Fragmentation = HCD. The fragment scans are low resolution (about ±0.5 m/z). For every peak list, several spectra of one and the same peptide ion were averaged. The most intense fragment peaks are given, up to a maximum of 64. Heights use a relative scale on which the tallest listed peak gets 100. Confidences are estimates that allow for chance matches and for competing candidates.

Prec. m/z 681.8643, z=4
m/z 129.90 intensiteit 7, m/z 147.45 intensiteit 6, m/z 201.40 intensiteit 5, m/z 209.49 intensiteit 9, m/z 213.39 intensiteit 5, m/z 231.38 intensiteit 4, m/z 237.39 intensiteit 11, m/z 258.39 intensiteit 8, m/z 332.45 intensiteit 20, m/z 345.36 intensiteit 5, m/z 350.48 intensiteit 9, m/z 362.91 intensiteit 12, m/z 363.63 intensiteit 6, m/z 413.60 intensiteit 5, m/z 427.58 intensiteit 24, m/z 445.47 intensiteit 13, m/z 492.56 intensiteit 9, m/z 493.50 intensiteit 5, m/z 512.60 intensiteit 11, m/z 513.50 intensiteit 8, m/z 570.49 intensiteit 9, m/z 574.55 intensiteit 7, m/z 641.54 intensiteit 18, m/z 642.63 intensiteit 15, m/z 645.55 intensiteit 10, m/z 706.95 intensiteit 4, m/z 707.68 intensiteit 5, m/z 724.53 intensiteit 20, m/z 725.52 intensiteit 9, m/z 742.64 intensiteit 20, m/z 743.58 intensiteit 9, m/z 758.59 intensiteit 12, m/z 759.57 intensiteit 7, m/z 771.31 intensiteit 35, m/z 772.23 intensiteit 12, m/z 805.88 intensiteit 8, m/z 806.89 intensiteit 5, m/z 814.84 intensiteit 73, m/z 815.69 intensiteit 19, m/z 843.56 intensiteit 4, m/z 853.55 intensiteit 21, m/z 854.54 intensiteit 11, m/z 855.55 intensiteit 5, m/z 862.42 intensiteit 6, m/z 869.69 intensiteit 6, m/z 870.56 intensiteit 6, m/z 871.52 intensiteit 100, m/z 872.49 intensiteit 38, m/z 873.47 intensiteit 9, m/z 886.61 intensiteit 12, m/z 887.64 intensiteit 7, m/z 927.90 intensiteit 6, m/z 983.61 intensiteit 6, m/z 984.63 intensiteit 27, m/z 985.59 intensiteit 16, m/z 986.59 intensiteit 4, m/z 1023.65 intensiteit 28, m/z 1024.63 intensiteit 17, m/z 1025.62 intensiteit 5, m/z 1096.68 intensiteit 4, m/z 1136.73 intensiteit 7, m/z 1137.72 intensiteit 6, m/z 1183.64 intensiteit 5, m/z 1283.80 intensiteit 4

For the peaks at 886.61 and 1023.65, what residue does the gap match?
The gap amounts to 137.04; the matching residue is histidine (H) at residue mass 137.06.

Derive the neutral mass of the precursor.
The value is 2723.428 Da, the product of (m/z − 1.00728) and 4.

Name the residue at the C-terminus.
That is lysine (K).

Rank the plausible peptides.
HVIYGATEILSGAEFIHQLAELGQK
Estimated probability: 99%

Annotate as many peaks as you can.
147.45,y1
237.39,b2
258.39,y2-NH3
332.45,y3
350.48,b3
427.58,y4-H2O or b8-H2O^2+
445.47,y4
512.60,y9^2+
570.49,b5
574.55,y5
641.54,b6
645.55,y6
706.95,y12^2+
724.53,b7-H2O
725.52,b7-H2O iso1
742.64,b7 or y13^2+
758.59,y7
759.57,y7 iso1
771.31,y14^2+
814.84,y15^2+
853.55,b8-H2O
854.54,b8-H2O iso1
869.69,y8-NH3
886.61,y8
887.64,y8 iso1
927.90,y17^2+
984.63,b9
985.59,b9 iso1
1023.65,y9
1024.63,y9 iso1
1136.73,y10
1137.72,y10 iso1
1283.80,y11

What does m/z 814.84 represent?
m/z 814.84, ion y15^2+, the last 15 residues (SGAEFIHQLAELGQK), charge 2+.